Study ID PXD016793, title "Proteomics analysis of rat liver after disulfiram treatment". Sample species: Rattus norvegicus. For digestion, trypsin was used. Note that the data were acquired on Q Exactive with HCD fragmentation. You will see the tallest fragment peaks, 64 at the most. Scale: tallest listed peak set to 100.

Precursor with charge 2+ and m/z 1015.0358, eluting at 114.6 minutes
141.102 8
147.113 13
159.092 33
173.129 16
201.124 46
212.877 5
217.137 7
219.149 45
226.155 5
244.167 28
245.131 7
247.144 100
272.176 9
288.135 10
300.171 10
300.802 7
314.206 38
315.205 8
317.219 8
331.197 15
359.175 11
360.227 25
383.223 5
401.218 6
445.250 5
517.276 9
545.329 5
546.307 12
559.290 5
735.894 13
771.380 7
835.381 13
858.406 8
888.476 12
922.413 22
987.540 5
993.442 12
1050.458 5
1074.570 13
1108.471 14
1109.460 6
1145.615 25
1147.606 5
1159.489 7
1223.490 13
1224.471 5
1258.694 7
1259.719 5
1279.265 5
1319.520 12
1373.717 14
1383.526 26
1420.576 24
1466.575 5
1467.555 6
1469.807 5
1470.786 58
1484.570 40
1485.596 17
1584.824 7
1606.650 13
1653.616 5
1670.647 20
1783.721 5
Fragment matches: 147.113 (y(1)), 173.129 (a(2)), 201.124 (b(2)), 314.206 (b(3)), 317.219 (y(3)), 359.175 (int. LMN), 445.250 (b(4)), 545.329 (y(5)), 559.290 (b(5)), 735.894 (y(14)(2+)), 771.380 (b(7)), 888.476 (y(8)), 987.540 (y(9)), 1074.570 (y(10)), 1145.615 (y(11)), 1258.694 (y(12)), 1373.717 (y(13)), 1470.786 (y(14)), 1584.824 (y(15))
Shortlist:
* TVLMNPN(deam)IASVQTNEVGLK, near certain, 99%
Chemical formula: C87H149N23O30S
Calculated mass: 2028.0561 Da
Error: +0.4 ppm
Matched intensity: 32%
Protein: Carbamoyl-phosphate synthase [ammonia], mitochondrial (Cps1, P07756)
Position in protein: 459-477
Taxon: Rattus norvegicus
Measured neutral mass: 2028.057 Da